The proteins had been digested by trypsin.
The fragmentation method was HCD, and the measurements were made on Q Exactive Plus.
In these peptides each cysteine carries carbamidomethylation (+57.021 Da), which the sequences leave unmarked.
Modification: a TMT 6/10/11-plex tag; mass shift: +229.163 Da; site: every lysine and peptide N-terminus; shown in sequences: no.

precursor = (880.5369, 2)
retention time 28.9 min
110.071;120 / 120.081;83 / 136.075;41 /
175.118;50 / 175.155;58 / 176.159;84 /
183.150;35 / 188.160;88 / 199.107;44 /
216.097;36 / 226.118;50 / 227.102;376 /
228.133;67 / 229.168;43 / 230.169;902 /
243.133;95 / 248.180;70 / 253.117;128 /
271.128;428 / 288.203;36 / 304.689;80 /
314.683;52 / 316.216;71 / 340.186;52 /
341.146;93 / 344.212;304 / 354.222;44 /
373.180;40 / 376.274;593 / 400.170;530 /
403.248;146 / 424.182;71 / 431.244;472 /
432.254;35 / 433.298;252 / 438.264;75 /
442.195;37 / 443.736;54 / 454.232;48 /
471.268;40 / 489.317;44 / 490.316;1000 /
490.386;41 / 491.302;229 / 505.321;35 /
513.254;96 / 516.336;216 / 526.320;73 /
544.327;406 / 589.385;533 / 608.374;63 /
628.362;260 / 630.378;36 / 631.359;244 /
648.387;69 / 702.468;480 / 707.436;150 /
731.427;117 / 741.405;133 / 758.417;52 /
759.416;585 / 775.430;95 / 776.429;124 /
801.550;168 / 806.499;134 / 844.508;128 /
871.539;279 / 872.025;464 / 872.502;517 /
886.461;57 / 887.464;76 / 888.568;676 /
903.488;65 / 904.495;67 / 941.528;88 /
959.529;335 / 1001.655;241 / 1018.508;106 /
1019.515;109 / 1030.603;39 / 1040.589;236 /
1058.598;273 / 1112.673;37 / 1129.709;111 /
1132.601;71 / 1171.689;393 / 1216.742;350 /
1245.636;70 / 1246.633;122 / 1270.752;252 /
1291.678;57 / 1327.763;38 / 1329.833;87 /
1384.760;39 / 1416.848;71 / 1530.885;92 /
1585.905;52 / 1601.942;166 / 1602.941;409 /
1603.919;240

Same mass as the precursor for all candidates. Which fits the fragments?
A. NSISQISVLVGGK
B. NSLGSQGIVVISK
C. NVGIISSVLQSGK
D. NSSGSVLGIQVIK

NSISQISVLVGGK, listed as A. Per candidate, the matched b and y ions number 22 for A, 7 for B, 7 for C and 5 for D.

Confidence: very high
Annotated peaks:
SQ internal	216.097
cleaved tag	230.169
a1	316.216
b1	344.212
y1	376.274
a2	403.248
b2	431.244
y2	433.298
y3	490.316
a3	516.336
b3-H2O	526.320
b3	544.327
y4	589.385
b4	631.359
y5	702.468
a5	731.427
b5-H2O	741.405
b5	759.416
a6	844.508
prec-NH3++	872.025
b6	872.502
y7	888.568
b7-H2O	941.528
b7	959.529
y8	1001.655
a8	1030.603
b8-H2O	1040.589
b8	1058.598
y9-NH3	1112.673
y9	1129.709
b9	1171.689
y10	1216.742
b10	1270.752
b11	1327.763
y11	1329.833
y12	1416.848